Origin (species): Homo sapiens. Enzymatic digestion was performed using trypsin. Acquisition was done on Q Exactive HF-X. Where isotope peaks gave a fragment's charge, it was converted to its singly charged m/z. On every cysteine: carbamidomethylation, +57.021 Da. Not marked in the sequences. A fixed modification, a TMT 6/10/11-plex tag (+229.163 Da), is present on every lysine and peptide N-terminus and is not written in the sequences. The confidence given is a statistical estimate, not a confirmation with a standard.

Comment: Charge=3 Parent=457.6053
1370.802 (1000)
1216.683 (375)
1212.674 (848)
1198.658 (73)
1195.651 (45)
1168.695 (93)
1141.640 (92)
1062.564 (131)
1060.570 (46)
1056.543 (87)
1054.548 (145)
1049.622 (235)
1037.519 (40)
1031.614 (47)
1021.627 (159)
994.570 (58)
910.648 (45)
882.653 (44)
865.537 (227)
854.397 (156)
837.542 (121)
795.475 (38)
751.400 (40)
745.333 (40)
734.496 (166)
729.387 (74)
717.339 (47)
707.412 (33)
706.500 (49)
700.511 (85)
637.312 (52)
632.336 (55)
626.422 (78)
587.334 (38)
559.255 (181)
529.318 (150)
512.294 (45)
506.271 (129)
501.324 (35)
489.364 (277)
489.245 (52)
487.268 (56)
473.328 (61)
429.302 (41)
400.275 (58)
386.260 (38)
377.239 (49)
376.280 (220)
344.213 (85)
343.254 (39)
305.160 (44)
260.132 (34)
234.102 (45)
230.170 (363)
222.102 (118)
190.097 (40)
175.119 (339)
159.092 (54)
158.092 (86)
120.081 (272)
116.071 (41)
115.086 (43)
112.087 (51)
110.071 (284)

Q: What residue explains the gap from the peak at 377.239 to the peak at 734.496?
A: The difference is 357.257, which corresponds to lysine (K) with a TMT 6/10/11-plex tag, residue mass 357.258.

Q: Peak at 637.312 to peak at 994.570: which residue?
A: The interval measures 357.258 and matches lysine (K) with a TMT 6/10/11-plex tag, residue mass 357.258.

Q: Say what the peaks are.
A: 175.119 y1; 506.271 y4; 637.312 y5; 994.570 y6; 377.239 b1; 734.496 b2; 865.537 b3; 1049.622 b5; 158.092 y1-NH3; 305.160 y2-NH3; 489.245 y4-NH3; 1031.614 b5-H2O; 706.500 a2; 837.542 a3; 1021.627 a5; 1370.802 prec; 112.087 imm. R-NH3; 120.081 imm. F; 230.170 cleaved tag

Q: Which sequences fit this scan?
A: FKMPSFR
Confidence in the match: 0.99
Competing matches: nothing close

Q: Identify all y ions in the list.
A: y1, y4, y5 and y6.

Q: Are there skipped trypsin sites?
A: Count: 1. Location: after K2.

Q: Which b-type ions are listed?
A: b1, b2, b3 and b5.

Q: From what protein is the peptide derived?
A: Protein AHNAK2 (AHNAK2, Q8IVF2), residues 2653 to 2659.